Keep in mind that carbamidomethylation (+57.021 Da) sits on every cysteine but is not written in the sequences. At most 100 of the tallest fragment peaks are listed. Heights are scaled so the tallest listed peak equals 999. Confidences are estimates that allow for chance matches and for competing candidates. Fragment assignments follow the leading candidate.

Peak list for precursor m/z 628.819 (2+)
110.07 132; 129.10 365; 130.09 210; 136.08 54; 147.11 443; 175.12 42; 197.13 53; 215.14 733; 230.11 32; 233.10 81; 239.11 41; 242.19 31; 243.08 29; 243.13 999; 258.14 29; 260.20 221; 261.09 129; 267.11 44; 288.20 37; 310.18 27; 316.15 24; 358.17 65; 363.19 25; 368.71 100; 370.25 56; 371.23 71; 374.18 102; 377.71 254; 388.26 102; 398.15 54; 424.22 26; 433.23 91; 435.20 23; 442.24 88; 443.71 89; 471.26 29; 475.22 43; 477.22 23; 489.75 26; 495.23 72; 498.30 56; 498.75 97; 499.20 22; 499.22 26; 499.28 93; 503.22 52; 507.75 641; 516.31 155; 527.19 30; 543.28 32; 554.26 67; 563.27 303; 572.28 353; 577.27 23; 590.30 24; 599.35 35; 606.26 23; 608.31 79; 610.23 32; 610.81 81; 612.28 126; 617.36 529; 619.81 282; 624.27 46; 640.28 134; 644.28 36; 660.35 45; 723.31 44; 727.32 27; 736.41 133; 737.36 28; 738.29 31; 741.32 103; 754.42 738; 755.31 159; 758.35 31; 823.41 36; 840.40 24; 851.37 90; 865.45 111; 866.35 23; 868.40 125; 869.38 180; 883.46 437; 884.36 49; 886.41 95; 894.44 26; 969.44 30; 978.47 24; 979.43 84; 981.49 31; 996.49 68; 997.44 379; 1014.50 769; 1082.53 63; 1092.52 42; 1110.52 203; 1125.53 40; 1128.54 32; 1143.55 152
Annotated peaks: 110.07: immonium H; 129.10: y1-H2O; 130.09: y1-NH3; 147.11: y1; 215.14: a2; 230.11: TQ internal; 233.10: EM-CO internal; 239.11: HT internal; 242.19: y2-H2O; 243.08: EM-H2O internal; 243.13: b2; 260.20: y2; 261.09: EM internal; 267.11: EH internal; 358.17: TQQ internal; 368.71: y6-H2O²⁺; 370.25: y3-H2O; 371.23: y3-NH3; 374.18: b3; 377.71: y6²⁺; 388.26: y3; 398.15: MEH internal; 433.23: y7-H2O²⁺; 435.20: b7²⁺; 442.24: y7²⁺; 471.26: TQQL internal; 475.22: a4; 495.23: HTQQ internal; 498.30: y4-H2O; 498.75: y8-H2O²⁺; 499.20: MEHT internal; 499.22: b8²⁺; 499.28: y4-NH3; 503.22: b4; 507.75: y8²⁺; 516.31: y4; 527.19: EMEH internal; 563.27: y9-H2O²⁺; 572.28: y9²⁺; 599.35: y5-H2O; 612.28: a5; 617.36: y5; 619.81: prec-H2O²⁺; 640.28: b5; 723.31: b6-H2O; 736.41: y6-H2O; 741.32: b6; 754.42: y6; 851.37: b7-H2O; 865.45: y7-H2O; 869.38: b7; 883.46: y7; 969.44: a8; 979.43: b8-H2O; 996.49: y8-H2O; 997.44: b8; 1014.50: y8; 1082.53: a9; 1092.52: b9-H2O; 1110.52: b9; 1125.53: y9-H2O; 1143.55: y9
Sequence: LEMEHTQQLK (confident, 99%)
PTMs: none; Chemical formula: C53H89N15O18S; Theoretical neutral mass: 1255.6231 Da; Matched intensity: 87%; Source protein: Dysbindin (Dtnbp1, Q91WZ8); Position in protein: 182-191; Peptide ends: one end was not made by the enzyme; Residues the ladder does not order: none

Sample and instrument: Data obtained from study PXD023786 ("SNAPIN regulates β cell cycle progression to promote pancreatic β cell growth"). Organism(s): Mus musculus. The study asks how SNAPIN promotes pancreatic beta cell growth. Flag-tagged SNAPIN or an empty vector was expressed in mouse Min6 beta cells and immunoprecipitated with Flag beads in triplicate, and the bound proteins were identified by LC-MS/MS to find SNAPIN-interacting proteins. Sample conditions: strain: Min6; material: pancreatic beta cell line cells; treatment: anti-Flag pull-down; extract: Flag immunoprecipitation eluate. Proteins were subjected to digestion with trypsin. Precursors were fragmented using HCD; instrument: Orbitrap Fusion Lumos.